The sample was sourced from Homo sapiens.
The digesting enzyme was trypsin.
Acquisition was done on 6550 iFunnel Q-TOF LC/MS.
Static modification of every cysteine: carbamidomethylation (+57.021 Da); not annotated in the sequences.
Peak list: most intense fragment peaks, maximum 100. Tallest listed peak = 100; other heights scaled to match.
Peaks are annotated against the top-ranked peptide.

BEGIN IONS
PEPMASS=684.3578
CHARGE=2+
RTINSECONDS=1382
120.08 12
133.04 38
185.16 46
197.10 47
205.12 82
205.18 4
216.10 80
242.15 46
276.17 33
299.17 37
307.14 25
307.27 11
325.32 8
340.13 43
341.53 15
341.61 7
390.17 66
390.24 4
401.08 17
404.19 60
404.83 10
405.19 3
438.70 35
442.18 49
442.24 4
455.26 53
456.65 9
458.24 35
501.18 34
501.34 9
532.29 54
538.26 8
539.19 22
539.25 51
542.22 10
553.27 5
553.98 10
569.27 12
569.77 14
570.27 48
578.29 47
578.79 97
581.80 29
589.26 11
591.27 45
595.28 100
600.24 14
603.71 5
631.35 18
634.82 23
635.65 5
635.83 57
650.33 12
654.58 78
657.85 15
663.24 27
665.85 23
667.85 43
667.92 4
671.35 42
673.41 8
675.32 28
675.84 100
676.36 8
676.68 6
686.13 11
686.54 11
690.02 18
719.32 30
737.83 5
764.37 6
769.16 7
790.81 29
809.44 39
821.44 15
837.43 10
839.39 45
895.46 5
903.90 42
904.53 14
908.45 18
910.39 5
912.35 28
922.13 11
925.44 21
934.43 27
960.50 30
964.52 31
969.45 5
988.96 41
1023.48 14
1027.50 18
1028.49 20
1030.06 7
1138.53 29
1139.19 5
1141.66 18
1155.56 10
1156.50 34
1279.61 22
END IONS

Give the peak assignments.
mz,ion
307.14,y2 +CK
404.19,y3 +P
532.29,y4 +K
1027.50,y8
1155.56,y9 +Q
578.29,y9++
634.82,y10++ +L
455.26,b4
964.52,b8
895.46,y7-H2O
1138.53,y9-NH3
569.27,y9-H2O++
569.77,y9-NH3++
671.35,b6-H2O
675.84,parent-NH3++
120.08,F immonium

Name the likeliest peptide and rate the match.
  VLQNFSFKPCK - 0.99